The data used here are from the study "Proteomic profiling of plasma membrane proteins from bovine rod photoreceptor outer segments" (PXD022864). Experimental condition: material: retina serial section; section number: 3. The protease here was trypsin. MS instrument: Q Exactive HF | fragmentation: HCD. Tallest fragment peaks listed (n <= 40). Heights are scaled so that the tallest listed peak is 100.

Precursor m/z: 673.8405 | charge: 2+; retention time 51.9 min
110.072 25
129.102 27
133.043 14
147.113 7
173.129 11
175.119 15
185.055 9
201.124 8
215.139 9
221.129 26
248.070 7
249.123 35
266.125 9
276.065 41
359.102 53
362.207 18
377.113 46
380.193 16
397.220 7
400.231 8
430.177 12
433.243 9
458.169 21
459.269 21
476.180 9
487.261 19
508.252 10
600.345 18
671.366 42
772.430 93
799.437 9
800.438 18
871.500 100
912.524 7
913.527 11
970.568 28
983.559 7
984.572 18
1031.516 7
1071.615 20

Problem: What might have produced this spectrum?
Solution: C[Carbamidomethyl]DTVVTAISAGPR
Conf.: 0.99

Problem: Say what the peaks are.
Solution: a1+ 133.043, int TV-CO 173.129, y1+ 175.119, int TV 201.124, a2+ 248.070, b2+ 276.065, b3-H2O+ 359.102, b3+ 377.113, y4+ 400.231, b4-H2O+ 458.169, b4+ 476.180, y5+ 487.261, y6+ 600.345, y8+ 772.430, y9+ 871.500, y10+ 970.568, y11+ 1071.615

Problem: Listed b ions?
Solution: b2, b3 and b4.